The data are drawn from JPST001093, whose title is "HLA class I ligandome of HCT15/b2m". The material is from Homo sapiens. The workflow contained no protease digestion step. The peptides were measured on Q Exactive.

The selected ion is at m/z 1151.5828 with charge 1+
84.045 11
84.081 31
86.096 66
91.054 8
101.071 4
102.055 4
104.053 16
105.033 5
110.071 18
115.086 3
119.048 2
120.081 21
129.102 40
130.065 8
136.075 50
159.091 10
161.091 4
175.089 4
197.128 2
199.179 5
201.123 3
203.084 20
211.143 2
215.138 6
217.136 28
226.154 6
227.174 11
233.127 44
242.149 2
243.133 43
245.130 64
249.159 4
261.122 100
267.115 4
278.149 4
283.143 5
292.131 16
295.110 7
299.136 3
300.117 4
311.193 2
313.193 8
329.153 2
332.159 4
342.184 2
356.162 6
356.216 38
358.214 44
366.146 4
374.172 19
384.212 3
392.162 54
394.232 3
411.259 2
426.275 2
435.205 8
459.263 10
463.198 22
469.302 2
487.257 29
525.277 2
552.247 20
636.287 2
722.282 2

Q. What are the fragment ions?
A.
* 84.05 = immonium E-18
* 86.10 = immonium L/I
* 102.06 = immonium E
* 104.05 = immonium M
* 136.08 = immonium Y
* 161.09 = y_2
* 217.14 = a_2
* 245.13 = b_2
* 292.13 = y_3
* 356.22 = internal LLE
* 358.21 = b_3
* 366.15 = internal YMA
* 392.16 = internal PYM
* 459.26 = a_4
* 463.20 = internal PYMA
* 469.30 = internal LLEI
* 487.26 = b_4
* 552.25 = y_5

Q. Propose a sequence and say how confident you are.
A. MLLEIPYMAA - secure

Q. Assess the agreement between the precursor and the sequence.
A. Error in ppm: -1.0 (calculated m/z 1151.5839).

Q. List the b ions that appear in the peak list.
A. b2, b3 and b4.

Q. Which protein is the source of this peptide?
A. Eukaryotic translation initiation factor 3 subunit C-like protein (EIF3CL, B5ME19), residues 692 to 701 (not unique: other genes encoding it, 1).

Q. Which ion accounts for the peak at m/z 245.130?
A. The peak at m/z 245.130 is the ion b_2, which here means the first 2 residues (ML), charge 1+.